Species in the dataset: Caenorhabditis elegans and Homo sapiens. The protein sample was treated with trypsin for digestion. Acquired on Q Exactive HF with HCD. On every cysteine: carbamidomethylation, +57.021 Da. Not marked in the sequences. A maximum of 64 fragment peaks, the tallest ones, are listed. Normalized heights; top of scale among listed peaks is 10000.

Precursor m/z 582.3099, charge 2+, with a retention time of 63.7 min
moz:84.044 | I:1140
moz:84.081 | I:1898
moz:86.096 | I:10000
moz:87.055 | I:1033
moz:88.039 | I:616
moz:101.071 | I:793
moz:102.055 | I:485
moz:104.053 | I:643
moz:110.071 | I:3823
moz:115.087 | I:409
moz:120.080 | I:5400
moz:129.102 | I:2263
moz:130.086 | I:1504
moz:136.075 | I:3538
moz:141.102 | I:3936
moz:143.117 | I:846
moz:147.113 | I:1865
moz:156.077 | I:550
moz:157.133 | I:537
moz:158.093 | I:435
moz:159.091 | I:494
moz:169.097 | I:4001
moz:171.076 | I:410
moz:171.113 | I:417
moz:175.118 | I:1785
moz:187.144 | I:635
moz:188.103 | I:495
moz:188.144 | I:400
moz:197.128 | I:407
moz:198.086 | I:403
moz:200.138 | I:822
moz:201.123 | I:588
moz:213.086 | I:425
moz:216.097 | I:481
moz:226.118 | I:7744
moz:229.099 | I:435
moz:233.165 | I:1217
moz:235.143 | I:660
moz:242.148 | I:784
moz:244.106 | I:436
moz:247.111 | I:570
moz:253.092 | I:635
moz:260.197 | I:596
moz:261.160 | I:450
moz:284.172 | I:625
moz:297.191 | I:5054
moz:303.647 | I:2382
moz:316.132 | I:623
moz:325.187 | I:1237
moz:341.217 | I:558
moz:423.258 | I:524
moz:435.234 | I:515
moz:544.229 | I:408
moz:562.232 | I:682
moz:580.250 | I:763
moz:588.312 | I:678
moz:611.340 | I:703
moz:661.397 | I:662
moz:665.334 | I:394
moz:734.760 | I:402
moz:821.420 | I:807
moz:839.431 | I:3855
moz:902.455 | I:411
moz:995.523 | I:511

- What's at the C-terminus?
  Lysine, symbol K.

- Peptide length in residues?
  11 residues long.

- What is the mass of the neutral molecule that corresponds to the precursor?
  The neutral mass is 1162.605 Da, from (m/z − 1.00728) × 2.

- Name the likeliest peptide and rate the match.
  PAGVPMSTYLK [99%]

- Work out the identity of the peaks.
  84.081 = Imm-K-NH3, 86.096 = Imm-L/I, 104.053 = Imm-M, 129.102 = y1-H2O, 130.086 = y1-NH3, 136.075 = Imm-Y, 141.102 = a2, 147.113 = y1, 169.097 = b2, 197.128 = VP internal, 226.118 = b3, 229.099 = PM internal, 260.197 = y2, 297.191 = a4, 316.132 = PMS internal, 325.187 = b4, 423.258 = y3, 611.340 = y5, 821.420 = y7-H2O, 839.431 = y7, 995.523 = y9

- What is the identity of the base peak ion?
  The m/z 86.096 peak is Imm-L/I, meaning the immonium ion of leucine or isoleucine.

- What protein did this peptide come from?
  Ubiquinol-cytochrome c reductase complex assembly factor 6 (UQCC6, Q69YU5, Homo sapiens), residues 2 to 12.

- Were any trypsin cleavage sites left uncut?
  None present.

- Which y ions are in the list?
  y1, y2, y3, y5, y7 and y9.